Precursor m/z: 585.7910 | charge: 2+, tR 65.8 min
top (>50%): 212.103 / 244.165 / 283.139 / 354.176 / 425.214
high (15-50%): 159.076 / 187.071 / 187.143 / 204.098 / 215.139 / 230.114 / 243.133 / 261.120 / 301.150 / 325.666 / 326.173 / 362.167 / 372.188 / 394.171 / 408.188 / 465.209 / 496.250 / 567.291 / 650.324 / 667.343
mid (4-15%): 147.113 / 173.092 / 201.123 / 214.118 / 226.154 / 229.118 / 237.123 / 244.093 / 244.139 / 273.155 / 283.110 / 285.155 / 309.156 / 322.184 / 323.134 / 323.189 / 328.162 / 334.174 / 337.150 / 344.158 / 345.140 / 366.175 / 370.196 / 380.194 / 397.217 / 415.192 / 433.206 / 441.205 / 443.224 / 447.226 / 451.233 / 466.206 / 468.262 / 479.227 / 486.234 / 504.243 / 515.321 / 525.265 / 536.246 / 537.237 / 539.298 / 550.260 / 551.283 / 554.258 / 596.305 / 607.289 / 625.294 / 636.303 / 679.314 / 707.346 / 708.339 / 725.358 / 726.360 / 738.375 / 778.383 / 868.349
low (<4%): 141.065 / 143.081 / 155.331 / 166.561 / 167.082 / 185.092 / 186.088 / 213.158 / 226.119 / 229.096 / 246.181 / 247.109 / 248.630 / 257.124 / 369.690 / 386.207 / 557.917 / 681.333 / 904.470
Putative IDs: {"IEPNAAAAATGAN": "almost certain"}
PTMs: none | Molecular formula: C48H79N15O19 | Calculated monoisotopic mass: 1169.5677 Da | Cleavages seen: 8 of 12
Peaks accounted for: {"internal PNAA": 354.176, "internal PNA": 283.139, "internal ATG-H2O": 212.103, "internal PNAAA": 425.214, "internal PNAAAA": 496.250, "a2": 215.139, "b2": 243.133, "internal ATG": 230.114, "y4": 362.167, "y2": 204.098, "y3": 261.120, "b7": 667.343, "b7-NH3": 650.324, "internal AATG": 301.150, "y2-NH3": 187.071, "y5": 433.206, "b8": 738.375, "internal AAA": 214.118, "y6-H2O": 486.234, "y3-NH3": 244.093, "b6": 596.305, "internal NAAA": 328.162, "b5": 525.265, "y6": 504.243, "y4-H2O": 344.158, "y4-NH3": 345.140, "internal AAAA": 285.155, "y5-H2O": 415.192, "internal NAA": 257.124, "y2-H2O": 186.088}

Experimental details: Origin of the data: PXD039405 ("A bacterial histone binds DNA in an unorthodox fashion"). Sample conditions: organism: Bdellovibrio bacteriovorus; material: cells; extract: whole cell extract; method: Q Exactive, HCD, 120 min gradient. The protein sample was treated with trypsin for digestion. The fragmentation method was HCD.